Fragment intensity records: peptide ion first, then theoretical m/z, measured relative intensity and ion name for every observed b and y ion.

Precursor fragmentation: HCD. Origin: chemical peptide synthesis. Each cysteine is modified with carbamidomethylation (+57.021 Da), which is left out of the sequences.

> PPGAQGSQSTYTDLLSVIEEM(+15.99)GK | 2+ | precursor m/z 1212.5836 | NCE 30
204.1343, 43% y2
351.1697, 75% y3
451.2299, 17% b5
480.2122, 52% y4
609.2549, 100% y5
722.3389, 93% y6
723.3420, 46% b8
908.4393, 56% y8
911.4218, 19% b10
1021.5234, 21% y9
1164.0573, 19% y22^2+
1290.5597, 81% b13
1403.6438, 23% b14
1516.7278, 42% b15

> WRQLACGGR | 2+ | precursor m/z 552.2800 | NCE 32
175.1190, 73% y1
232.1404, 3% y2
289.1619, 13% y3
343.1877, 33% b2
449.1925, 16% y4
471.2463, 13% b3
520.2296, 33% y5
584.3303, 14% b4
633.3137, 41% y6
655.3674, 28% b5
761.3723, 100% y7
815.3981, 14% b6
872.4196, 10% b7
929.4410, 29% b8

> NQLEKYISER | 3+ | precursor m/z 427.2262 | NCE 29
175.1190, 18% y1
196.1004, 1% y3^2+
243.1088, 14% b2
252.6425, 1% y4^2+
304.1616, 7% y2
356.1928, 4% b3
391.1936, 100% y3
398.2216, 16% y6^2+
462.7429, 11% y7^2+
485.2354, 1% b4
504.2776, 41% y4
519.2849, 17% y8^2+
583.3142, 1% y9^2+
613.3304, 1% b5
667.3409, 39% y5
776.3937, 5% b6
795.4359, 12% y6
924.4785, 4% y7

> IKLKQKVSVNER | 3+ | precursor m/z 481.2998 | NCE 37
175.1190, 24% y1
242.1863, 33% b2
259.1401, 1% y4^2+
302.6561, 1% y5^2+
304.1616, 5% y2
306.2156, 1% b5^2+
352.1903, 1% y6^2+
355.2704, 6% b3
416.2378, 3% y7^2+
418.2045, 22% y3
419.7973, 2% b7^2+
463.3133, 1% b8^2+
480.2671, 3% y8^2+
483.3653, 1% b4
517.2729, 18% y4
544.3146, 23% y9^2+
600.8566, 17% y10^2+
604.3049, 100% y5
611.4239, 1% b5
664.9041, 16% y11^2+
703.3734, 43% y6
739.5189, 1% b6
831.4683, 29% y7
959.5269, 25% y8
1087.6218, 5% y9
1200.7059, 1% y10

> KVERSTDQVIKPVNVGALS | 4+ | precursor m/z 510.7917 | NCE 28
106.0499, 82% y1
219.1339, 17% y2
408.7141, 8% b7^2+
461.2648, 1% b12^3+
472.7434, 8% b8^2+
494.2876, 3% b13^3+
522.2776, 20% b9^2+
532.3019, 17% b14^3+
565.3247, 10% b15^3+
578.8196, 18% b10^2+
584.3318, 45% b16^3+
608.0109, 100% b17^3+
642.8671, 3% b11^2+
645.7056, 6% b18^3+
740.9277, 5% b13^2+
756.4250, 3% y8
797.9492, 8% b14^2+
816.4210, 4% b7
847.4834, 5% b15^2+
875.9941, 22% b16^2+
911.5127, 74% b17^2+
944.4796, 2% b8
1043.5480, 4% b9
1156.6321, 7% b10

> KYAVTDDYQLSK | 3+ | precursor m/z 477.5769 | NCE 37
147.1128, 74% y1
234.1448, 100% y2
292.1656, 13% b2
347.2289, 68% y3
363.2027, 44% b3
462.2711, 55% b4
475.2875, 29% y4
563.3188, 12% b5
638.3508, 32% y5
678.3457, 23% b6
753.3777, 21% y6
793.3727, 36% b7
868.4047, 15% y7

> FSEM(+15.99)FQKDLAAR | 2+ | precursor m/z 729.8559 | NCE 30
175.1190, 37% y1
235.1077, 22% b2
246.1561, 17% y2
317.1932, 27% y3
364.1503, 20% b3
430.2773, 86% y4
474.7667, 10% y8^2+
511.1857, 24% b4
545.3042, 66% y5
548.2844, 65% y9^2+
612.8057, 62% y10^2+
656.3217, 84% y11^2+
658.2542, 4% b5
673.3992, 87% y6
786.3127, 4% b6
801.4577, 95% y7
948.5261, 100% y8
1029.4346, 21% b8
1095.5615, 19% y9
1142.5187, 4% b9
1224.6041, 8% y10